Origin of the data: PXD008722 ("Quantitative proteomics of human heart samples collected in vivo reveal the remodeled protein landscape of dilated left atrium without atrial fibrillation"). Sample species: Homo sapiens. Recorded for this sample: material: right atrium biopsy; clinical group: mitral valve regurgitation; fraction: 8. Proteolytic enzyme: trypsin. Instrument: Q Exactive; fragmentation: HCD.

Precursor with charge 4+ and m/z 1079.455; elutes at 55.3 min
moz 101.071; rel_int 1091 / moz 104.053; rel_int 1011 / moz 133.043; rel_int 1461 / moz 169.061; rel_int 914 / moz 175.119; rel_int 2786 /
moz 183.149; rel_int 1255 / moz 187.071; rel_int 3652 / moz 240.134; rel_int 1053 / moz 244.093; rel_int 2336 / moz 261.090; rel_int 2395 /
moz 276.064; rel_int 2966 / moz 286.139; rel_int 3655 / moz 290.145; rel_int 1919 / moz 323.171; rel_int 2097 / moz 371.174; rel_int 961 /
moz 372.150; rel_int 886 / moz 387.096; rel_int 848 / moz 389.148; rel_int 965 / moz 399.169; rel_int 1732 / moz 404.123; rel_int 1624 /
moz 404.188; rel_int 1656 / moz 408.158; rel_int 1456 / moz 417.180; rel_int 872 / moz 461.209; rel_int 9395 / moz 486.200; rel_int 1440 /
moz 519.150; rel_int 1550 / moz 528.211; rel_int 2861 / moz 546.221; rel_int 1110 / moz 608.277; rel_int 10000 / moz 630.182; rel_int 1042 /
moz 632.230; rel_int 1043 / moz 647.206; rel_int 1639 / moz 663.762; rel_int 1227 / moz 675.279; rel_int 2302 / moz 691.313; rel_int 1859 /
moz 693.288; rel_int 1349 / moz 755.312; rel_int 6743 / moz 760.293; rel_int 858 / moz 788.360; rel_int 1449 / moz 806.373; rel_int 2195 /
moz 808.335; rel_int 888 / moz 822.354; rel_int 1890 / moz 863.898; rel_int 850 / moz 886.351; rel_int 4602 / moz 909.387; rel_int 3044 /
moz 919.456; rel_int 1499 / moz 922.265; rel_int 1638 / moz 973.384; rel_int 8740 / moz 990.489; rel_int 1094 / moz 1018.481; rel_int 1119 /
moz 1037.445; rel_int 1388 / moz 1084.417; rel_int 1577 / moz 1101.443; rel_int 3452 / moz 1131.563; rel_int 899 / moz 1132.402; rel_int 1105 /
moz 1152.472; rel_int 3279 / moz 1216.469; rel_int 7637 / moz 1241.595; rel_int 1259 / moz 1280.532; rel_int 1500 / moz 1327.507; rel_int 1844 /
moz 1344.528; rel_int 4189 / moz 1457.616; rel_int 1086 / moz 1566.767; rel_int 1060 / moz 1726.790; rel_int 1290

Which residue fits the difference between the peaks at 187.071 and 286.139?
For a gap of 99.068, the match is valine (V), with residue mass 99.068.

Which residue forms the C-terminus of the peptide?
Arginine [R].

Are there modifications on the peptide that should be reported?
Yes (carbamidomethylation on C15, carbamidomethylation on C18, carbamidomethylation on C24 and oxidation on M32).

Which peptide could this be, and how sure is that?
EGVMEFLLANHPLDC(cam)PIC(cam)DQGGEC(cam)DLQDQSMM(ox)FGNDR
ID confidence: 98%

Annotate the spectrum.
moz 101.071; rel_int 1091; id immonium Q / moz 104.053; rel_int 1011; id immonium M / moz 133.043; rel_int 1461; id immonium C(cam) / moz 169.061; rel_int 914; id b(2)-H2O / moz 175.119; rel_int 2786; id y(1) /
moz 183.149; rel_int 1255; id n/a / moz 187.071; rel_int 3652; id b(2) / moz 240.134; rel_int 1053; id n/a / moz 244.093; rel_int 2336; id int DQ / moz 261.090; rel_int 2395; id int ME /
moz 276.064; rel_int 2966; id int DC(cam) / moz 286.139; rel_int 3655; id b(3) / moz 290.145; rel_int 1919; id y(2) / moz 323.171; rel_int 2097; id n/a / moz 371.174; rel_int 961; id int C(cam)PI /
moz 372.150; rel_int 886; id int QDQ / moz 387.096; rel_int 848; id n/a / moz 389.148; rel_int 965; id int LDC(cam) / moz 399.169; rel_int 1732; id b(4)-H2O / moz 404.123; rel_int 1624; id int C(cam)DQ /
moz 404.188; rel_int 1656; id y(3) / moz 408.158; rel_int 1456; id int MEF / moz 417.180; rel_int 872; id b(4) / moz 461.209; rel_int 9395; id y(4) / moz 486.200; rel_int 1440; id int PLDC(cam) /
moz 519.150; rel_int 1550; id n/a / moz 528.211; rel_int 2861; id b(5)-H2O / moz 546.221; rel_int 1110; id b(5) / moz 608.277; rel_int 10000; id y(5) / moz 630.182; rel_int 1042; id n/a /
moz 632.230; rel_int 1043; id n/a / moz 647.206; rel_int 1639; id n/a / moz 663.762; rel_int 1227; id y(11)-H2O^2 / moz 675.279; rel_int 2302; id b(6)-H2O / moz 691.313; rel_int 1859; id y(6)-CH4SO /
moz 693.288; rel_int 1349; id b(6) / moz 755.312; rel_int 6743; id y(6) / moz 760.293; rel_int 858; id n/a / moz 788.360; rel_int 1449; id b(7)-H2O / moz 806.373; rel_int 2195; id b(7) /
moz 808.335; rel_int 888; id n/a / moz 822.354; rel_int 1890; id y(7)-CH4SO / moz 863.898; rel_int 850; id b(15)^2 / moz 886.351; rel_int 4602; id y(7) / moz 909.387; rel_int 3044; id y(8)-CH4SO /
moz 919.456; rel_int 1499; id b(8) / moz 922.265; rel_int 1638; id n/a / moz 973.384; rel_int 8740; id y(8) / moz 990.489; rel_int 1094; id b(9) / moz 1018.481; rel_int 1119; id n/a /
moz 1037.445; rel_int 1388; id y(9)-CH4SO / moz 1084.417; rel_int 1577; id y(9)-NH3 / moz 1101.443; rel_int 3452; id y(9) / moz 1131.563; rel_int 899; id n/a / moz 1132.402; rel_int 1105; id n/a /
moz 1152.472; rel_int 3279; id y(10)-CH4SO / moz 1216.469; rel_int 7637; id y(10) / moz 1241.595; rel_int 1259; id b(11) / moz 1280.532; rel_int 1500; id y(11)-CH4SO / moz 1327.507; rel_int 1844; id y(11)-NH3 /
moz 1344.528; rel_int 4189; id y(11) / moz 1457.616; rel_int 1086; id y(12) / moz 1566.767; rel_int 1060; id b(14) / moz 1726.790; rel_int 1290; id b(15)

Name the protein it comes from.
NADH-ubiquinone oxidoreductase 75 kDa subunit, mitochondrial (NDUFS1, P28331), residues 114 to 150.

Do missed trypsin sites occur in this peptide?
It has none.

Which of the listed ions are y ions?
y1, y2, y3, y4, y5, y6, y7, y8, y9, y10, y11 and y12.

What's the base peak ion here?
The ion y(5) gives the peak at m/z 608.277; it corresponds to the last 5 residues (FGNDR), charge 1+.